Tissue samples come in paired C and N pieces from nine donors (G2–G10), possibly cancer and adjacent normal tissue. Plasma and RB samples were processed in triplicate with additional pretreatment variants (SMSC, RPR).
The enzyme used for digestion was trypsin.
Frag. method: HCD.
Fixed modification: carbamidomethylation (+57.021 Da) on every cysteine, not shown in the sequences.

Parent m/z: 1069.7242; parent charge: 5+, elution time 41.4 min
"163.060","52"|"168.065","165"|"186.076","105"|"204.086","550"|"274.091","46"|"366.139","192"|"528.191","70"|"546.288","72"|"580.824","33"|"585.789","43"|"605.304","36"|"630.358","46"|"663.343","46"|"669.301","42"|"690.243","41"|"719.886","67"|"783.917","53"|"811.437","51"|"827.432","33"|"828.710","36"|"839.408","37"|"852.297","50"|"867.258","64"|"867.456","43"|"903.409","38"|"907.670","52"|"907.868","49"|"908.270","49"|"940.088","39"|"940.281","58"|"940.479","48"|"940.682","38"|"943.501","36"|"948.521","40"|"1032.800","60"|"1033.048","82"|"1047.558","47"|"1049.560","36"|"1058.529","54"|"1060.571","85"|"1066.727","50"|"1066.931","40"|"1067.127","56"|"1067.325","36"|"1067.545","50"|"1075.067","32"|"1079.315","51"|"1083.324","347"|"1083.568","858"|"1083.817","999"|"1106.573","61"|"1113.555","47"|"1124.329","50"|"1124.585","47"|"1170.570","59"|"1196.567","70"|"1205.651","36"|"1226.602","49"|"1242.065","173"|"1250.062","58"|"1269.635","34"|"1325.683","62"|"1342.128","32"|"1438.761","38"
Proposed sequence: unidentified